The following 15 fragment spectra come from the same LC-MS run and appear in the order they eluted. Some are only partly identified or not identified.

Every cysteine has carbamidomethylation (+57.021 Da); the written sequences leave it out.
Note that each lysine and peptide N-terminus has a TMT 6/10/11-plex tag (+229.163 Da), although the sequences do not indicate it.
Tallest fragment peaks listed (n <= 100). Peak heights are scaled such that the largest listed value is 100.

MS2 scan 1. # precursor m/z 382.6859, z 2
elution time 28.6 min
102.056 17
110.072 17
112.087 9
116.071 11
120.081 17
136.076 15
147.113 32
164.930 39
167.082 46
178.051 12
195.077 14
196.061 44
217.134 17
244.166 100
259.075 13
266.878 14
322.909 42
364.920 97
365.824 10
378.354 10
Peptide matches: none found

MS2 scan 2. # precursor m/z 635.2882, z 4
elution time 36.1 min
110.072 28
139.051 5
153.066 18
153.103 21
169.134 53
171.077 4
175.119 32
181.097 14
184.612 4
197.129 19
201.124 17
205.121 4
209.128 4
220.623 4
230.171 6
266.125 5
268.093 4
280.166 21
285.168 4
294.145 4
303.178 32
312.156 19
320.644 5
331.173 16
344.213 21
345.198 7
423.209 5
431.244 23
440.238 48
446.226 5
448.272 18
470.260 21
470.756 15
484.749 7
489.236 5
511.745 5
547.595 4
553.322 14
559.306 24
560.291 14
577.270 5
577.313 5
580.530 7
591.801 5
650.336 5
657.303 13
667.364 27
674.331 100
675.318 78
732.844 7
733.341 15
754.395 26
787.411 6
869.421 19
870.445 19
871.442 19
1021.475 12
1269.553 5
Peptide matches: no peptide assigned

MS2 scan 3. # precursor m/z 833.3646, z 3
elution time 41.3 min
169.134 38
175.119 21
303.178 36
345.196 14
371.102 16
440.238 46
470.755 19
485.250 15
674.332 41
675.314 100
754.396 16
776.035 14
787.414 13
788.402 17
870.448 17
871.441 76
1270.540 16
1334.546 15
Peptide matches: no confident match

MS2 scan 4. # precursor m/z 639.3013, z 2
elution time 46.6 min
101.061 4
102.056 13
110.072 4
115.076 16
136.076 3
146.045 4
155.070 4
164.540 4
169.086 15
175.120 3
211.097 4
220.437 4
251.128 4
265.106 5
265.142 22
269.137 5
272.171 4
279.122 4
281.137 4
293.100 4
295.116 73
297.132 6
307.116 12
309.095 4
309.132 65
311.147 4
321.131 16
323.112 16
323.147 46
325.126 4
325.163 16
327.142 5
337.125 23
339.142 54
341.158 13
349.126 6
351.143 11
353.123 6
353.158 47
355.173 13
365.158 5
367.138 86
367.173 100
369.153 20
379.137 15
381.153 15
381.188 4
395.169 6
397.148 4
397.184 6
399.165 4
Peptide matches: unknown

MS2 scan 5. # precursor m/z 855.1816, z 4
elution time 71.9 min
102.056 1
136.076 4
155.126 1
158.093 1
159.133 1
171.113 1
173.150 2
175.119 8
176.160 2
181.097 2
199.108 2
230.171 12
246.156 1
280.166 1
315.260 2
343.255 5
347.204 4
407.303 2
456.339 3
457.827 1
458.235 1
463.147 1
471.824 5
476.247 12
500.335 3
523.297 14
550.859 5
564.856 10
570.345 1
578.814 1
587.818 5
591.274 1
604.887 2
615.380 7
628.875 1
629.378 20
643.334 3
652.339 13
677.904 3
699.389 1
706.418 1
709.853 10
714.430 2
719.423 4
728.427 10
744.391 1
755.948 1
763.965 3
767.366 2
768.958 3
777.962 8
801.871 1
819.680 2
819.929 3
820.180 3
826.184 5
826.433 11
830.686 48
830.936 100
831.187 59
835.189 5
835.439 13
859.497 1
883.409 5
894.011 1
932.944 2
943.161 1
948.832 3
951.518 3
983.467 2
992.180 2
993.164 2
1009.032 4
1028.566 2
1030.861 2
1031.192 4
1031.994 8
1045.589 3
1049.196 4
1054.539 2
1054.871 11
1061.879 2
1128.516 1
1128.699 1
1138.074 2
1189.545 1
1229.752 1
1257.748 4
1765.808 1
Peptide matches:
  LLKEGEEPTVYS(ph)DDEEPKDETAR: very high
Modifications: phosphorylation on S12; Theoretical neutral mass: 3416.6845 Da; Intensity explained: 80%
Labelled peaks:
mz,ion
102.056,immonium E
136.076,immonium Y
158.093,y1-NH3
171.113,int(PT-CO)
175.119,y1
181.097,int(PT-H2O)
199.108,int(PT)
230.171,cleaved tag
246.156,y2
315.260,a1
343.255,b1
347.204,y3
407.303,b3²⁺
456.339,b2
458.235,y4-H2O
471.824,b4²⁺
476.247,y4
500.335,b5²⁺
523.297,y7²⁺
564.856,b6²⁺
570.345,int(PKD)
578.814,y8-H2O²⁺
587.818,y8²⁺
591.274,y5
629.378,b7²⁺
643.334,y9-H2O²⁺
652.339,y9²⁺
677.904,b8²⁺
699.389,int(EPKD)
709.853,y10²⁺
719.423,b9-H2O²⁺
728.427,b9²⁺
767.366,y11²⁺
768.958,b10-H2O²⁺
777.962,b10²⁺
801.871,y12-H3PO4²⁺
830.686,precursor-H3PO4⁴⁺
830.936,precursor-H3PO4⁴⁺ iso1
831.187,precursor-H3PO4⁴⁺ iso2
859.497,b11²⁺
883.409,y13-H3PO4²⁺
894.011,b12-H3PO4²⁺
932.944,y14-H3PO4²⁺
951.518,b13-H3PO4²⁺
983.467,y15-H3PO4²⁺
1009.032,b14-H3PO4²⁺
1028.566,y7-NH3
1031.994,y16-H3PO4²⁺
1045.589,y7
1128.699,b6
1138.074,b16-H3PO4²⁺
1189.545,y19-H3PO4²⁺
1229.752,a7
1257.748,b7
1765.808,y13-H3PO4

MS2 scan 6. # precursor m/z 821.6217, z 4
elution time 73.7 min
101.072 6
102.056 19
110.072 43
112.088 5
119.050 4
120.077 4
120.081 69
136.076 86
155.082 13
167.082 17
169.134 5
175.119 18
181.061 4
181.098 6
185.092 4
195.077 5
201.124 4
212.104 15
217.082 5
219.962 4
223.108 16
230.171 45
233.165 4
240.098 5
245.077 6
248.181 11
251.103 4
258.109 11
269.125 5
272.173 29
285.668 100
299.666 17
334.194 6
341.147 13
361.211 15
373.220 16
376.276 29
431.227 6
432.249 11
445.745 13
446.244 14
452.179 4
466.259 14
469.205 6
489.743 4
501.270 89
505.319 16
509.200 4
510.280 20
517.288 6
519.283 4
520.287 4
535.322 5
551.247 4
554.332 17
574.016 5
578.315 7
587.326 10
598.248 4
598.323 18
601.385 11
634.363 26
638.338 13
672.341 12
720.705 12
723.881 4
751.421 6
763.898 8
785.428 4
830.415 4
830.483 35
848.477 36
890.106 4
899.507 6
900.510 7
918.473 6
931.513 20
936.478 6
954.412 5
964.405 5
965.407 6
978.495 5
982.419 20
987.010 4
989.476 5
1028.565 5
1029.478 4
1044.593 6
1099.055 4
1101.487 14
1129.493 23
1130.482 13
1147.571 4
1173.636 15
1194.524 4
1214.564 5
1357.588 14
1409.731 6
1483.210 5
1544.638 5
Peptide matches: unassigned

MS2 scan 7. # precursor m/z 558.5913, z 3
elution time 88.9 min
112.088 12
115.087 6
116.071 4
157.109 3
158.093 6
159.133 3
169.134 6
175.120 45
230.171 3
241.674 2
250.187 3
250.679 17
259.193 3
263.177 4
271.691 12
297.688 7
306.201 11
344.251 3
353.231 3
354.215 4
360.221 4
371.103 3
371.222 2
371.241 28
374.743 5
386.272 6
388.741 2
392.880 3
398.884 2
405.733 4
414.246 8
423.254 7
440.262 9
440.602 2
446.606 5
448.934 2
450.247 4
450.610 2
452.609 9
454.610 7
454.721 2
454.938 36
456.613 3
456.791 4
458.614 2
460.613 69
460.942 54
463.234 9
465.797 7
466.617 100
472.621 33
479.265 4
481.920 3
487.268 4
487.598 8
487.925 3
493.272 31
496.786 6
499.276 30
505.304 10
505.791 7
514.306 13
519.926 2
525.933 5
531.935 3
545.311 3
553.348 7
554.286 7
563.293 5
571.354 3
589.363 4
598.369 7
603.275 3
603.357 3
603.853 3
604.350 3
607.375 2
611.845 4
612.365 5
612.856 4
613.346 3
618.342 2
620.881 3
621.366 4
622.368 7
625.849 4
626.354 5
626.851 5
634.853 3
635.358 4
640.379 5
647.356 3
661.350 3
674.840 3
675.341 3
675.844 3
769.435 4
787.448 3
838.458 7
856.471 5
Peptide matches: no reliable match

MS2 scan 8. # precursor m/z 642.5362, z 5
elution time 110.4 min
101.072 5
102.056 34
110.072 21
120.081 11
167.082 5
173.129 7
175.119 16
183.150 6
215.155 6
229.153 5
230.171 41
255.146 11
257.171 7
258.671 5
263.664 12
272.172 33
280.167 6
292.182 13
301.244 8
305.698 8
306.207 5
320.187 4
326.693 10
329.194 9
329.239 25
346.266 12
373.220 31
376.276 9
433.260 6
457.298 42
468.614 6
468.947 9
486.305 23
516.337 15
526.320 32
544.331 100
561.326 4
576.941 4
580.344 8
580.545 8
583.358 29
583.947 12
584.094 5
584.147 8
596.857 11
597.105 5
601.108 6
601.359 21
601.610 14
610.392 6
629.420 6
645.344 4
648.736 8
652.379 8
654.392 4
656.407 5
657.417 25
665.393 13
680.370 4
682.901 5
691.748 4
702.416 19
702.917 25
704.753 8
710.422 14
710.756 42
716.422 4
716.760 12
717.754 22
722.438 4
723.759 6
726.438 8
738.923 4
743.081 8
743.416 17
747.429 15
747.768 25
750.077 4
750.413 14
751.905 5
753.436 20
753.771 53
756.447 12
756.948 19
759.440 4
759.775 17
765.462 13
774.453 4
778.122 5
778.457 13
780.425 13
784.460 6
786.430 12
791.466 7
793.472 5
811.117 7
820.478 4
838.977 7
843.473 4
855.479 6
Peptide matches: unassigned

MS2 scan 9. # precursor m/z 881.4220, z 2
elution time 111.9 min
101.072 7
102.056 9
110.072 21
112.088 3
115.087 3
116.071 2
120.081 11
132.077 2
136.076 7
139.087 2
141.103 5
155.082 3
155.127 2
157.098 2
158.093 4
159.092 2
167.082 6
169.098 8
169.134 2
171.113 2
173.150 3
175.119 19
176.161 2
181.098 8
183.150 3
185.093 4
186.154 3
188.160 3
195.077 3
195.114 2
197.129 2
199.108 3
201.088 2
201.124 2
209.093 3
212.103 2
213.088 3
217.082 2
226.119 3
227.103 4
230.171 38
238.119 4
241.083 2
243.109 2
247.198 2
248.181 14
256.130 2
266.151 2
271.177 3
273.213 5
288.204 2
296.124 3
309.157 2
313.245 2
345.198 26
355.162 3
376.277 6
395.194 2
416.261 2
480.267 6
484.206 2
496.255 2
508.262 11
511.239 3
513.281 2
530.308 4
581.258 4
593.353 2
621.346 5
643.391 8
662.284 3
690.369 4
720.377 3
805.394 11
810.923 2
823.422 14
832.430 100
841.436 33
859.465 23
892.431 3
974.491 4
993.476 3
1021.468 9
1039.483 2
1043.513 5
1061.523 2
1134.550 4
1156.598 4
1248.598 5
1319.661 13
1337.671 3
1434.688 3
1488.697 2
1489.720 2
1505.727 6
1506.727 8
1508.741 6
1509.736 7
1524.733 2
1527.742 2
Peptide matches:
  DYLS(ph)DSELNQLR: very high
Modifications: phosphorylation on S4; Theoretical neutral mass: 1760.8185 Da; Intensity explained: 55%
Labelled peaks:
mz,ion
101.072,immonium Q
102.056,immonium E
112.088,immonium R-NH3
136.076,immonium Y
158.093,y1-NH3
175.119,y1
217.082,int(SE)
230.171,cleaved tag
243.109,int(NQ)
271.177,y2-NH3
288.204,y2
345.198,b1
416.261,y3
480.267,a2
508.262,b2
513.281,y4-NH3
530.308,y4
593.353,a3
621.346,b3
643.391,y5
690.369,b4-H3PO4
805.394,b5-H3PO4
832.430,precursor-H3PO4²⁺
859.465,y7
892.431,b6-H3PO4
974.491,y8
1021.468,b7-H3PO4
1043.513,y9-H3PO4
1134.550,b8-H3PO4
1156.598,y10-H3PO4
1248.598,b9-H3PO4
1319.661,y11-H3PO4

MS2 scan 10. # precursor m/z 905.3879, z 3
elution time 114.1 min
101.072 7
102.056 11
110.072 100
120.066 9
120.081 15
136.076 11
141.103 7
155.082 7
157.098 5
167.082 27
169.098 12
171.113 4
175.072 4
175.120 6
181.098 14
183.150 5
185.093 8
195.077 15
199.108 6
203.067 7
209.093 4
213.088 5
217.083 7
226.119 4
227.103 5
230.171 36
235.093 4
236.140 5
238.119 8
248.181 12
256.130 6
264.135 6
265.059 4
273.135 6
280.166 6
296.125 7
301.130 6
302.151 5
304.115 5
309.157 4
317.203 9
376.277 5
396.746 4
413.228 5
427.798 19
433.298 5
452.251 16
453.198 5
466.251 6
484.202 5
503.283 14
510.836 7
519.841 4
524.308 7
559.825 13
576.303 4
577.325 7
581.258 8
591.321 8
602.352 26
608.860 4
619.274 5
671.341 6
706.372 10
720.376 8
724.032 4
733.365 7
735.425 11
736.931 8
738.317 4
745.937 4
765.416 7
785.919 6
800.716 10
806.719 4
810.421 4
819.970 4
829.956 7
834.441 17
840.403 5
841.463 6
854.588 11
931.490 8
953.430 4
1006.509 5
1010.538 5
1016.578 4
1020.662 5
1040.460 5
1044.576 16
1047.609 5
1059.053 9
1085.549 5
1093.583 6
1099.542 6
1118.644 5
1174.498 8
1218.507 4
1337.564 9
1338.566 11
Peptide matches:
  SWVYS(ph)PLHYSARPAS(ph)DGESDT: low
  SWVYS(ph)PLHYS(ph)ARPASDGESDT: low
  SWVYS(ph)PLHYSARPASDGES(ph)DT: very low
The doubt is over which residue is modified.
Labelled peaks for the leading candidate:
mz,ion
102.056,y1-H2O
110.072,immonium H
120.066,y1
136.076,immonium Y
217.083,y2-H2O
230.171,cleaved tag
235.093,y2
304.115,y3-H2O
317.203,b1
503.283,b2
591.321,b8-H3PO4²⁺
602.352,b3
765.416,b4
834.441,b5-H3PO4
931.490,b6-H3PO4
1044.576,b7-H3PO4
1174.498,y12-H3PO4
1337.564,y13-H3PO4
1338.566,y13-H3PO4 iso1

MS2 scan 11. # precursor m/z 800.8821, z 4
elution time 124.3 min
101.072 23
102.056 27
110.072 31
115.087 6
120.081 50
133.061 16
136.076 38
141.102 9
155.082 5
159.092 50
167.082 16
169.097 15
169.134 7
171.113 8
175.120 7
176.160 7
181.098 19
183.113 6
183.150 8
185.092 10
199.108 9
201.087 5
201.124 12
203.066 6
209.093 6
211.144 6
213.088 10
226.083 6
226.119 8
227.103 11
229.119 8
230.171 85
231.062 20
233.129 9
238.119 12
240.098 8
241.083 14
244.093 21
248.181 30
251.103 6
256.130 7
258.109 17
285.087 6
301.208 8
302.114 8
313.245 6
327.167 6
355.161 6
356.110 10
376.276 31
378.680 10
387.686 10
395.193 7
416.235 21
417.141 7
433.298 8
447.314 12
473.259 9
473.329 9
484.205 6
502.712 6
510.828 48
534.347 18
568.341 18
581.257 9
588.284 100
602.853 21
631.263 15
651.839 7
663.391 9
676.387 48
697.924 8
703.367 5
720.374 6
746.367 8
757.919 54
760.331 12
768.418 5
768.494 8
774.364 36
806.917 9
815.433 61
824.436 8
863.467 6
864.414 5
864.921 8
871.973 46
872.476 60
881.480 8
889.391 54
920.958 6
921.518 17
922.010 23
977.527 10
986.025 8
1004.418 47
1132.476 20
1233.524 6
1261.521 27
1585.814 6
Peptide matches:
  ADGDWDDQEVLDYFS(ph)DKESAK: very high
Modifications: phosphorylation on S15; Theoretical neutral mass: 3199.4843 Da; Intensity explained: 68%
Labelled peaks:
mz,ion
101.072,immonium Q
102.056,immonium E
120.081,immonium F
136.076,immonium Y
159.092,immonium W
201.124,int(EV-CO)
203.066,int(DD-CO)
229.119,int(EV)
230.171,cleaved tag
231.062,int(DD)
240.098,int(QE-H2O)
244.093,int(DQ)
258.109,int(QE)
301.208,b1
302.114,int(DW)
376.276,y1
416.235,b2
417.141,int(DWD)
447.314,y2
473.259,b3
510.828,y5²⁺
534.347,y3
568.341,y6²⁺
588.284,b4
602.853,y7-H3PO4²⁺
651.839,y7²⁺
663.391,y4
676.387,y8-H3PO4²⁺
746.367,a5
757.919,y9-H3PO4²⁺
774.364,b5
815.433,y10-H3PO4²⁺
864.414,y10²⁺
864.921,y10²⁺ iso1
871.973,y11-H3PO4²⁺
872.476,y11-H3PO4²⁺ iso1
889.391,b6
920.958,y11²⁺
986.025,y13-H3PO4²⁺
1004.418,b7
1132.476,b8
1233.524,a9
1261.521,b9

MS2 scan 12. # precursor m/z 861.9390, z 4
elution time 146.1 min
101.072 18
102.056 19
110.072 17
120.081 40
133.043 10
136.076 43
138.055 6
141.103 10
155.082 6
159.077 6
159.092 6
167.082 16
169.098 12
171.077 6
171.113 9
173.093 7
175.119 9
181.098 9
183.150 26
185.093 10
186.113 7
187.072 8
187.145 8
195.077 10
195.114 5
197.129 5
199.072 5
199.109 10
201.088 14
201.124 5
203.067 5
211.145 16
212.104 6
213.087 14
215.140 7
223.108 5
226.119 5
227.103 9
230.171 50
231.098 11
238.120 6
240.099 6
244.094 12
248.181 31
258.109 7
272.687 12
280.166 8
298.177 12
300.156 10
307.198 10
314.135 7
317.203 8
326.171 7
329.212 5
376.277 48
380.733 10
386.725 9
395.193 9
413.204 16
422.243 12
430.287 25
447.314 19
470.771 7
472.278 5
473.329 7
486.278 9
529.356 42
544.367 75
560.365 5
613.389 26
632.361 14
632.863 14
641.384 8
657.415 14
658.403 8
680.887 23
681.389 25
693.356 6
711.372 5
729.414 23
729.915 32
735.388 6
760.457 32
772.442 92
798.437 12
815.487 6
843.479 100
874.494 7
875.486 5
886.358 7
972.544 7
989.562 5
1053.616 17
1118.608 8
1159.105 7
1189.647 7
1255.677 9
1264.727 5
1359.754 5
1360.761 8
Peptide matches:
  SRADLALPNPQESSSAPDIELLEAS(ph)PAK: high
Modifications: phosphorylation on S25; Theoretical neutral mass: 3443.7591 Da; Intensity explained: 41%
Labelled peaks:
mz,ion
101.072,immonium Q
102.056,immonium E
230.171,cleaved tag
272.687,y3²⁺
300.156,int(ADL)
307.198,y4-H3PO4²⁺
317.203,b1
326.171,int(PDI)
376.277,y1
386.725,b5²⁺
422.243,b6²⁺
430.287,y2-NH3
447.314,y2
544.367,y3
613.389,y4-H3PO4
632.863,b10²⁺
641.384,y10-H3PO4²⁺
693.356,y4-H2O
711.372,y4
772.442,b5
843.479,b6
1053.616,b8
1264.727,b10

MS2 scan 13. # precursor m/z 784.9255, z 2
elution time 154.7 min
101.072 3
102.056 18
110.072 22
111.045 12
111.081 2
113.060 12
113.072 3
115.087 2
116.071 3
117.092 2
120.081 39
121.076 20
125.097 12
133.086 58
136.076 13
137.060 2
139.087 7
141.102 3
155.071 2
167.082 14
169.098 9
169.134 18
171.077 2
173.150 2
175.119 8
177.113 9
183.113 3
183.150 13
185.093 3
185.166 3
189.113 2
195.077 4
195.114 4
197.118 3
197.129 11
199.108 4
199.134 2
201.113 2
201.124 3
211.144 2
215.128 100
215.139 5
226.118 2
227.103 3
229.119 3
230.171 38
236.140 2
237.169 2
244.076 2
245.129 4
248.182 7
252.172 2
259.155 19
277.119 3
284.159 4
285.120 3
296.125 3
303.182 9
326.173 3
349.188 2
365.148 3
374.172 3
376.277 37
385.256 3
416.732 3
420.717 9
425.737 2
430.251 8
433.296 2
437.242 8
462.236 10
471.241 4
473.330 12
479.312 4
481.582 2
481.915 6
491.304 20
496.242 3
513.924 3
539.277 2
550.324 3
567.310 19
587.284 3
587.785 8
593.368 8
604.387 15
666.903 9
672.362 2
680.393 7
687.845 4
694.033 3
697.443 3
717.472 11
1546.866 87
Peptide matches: unidentified

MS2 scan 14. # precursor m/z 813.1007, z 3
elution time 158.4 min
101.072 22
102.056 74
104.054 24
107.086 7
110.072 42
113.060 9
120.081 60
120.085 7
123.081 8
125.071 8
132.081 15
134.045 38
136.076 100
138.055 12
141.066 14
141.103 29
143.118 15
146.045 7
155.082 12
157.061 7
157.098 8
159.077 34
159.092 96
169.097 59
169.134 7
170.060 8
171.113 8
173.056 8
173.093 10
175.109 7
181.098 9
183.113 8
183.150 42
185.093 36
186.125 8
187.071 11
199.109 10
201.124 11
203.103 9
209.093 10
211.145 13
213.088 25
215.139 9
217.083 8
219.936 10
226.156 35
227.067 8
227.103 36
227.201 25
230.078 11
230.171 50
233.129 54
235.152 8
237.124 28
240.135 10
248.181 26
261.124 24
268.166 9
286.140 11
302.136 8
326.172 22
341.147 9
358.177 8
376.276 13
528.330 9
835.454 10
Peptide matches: no peptide assigned

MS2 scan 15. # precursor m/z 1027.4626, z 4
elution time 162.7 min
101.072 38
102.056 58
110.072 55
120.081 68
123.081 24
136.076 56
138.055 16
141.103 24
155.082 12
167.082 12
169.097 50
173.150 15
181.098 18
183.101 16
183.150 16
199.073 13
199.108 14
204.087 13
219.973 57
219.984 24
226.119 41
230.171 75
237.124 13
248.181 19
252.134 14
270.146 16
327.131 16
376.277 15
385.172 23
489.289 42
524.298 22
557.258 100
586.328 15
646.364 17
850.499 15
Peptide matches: not identified

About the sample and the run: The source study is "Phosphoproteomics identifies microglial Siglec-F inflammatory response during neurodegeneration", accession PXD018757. Sample organism: Mus musculus. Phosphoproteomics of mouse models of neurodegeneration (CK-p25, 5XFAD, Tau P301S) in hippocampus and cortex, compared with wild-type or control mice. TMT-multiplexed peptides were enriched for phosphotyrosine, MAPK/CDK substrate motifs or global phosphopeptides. Recorded for this sample: method: TMT labelled, phosphopeptide enrichment, LC-MS/MS. The proteins underwent trypsin digestion. Precursor fragmentation: HCD.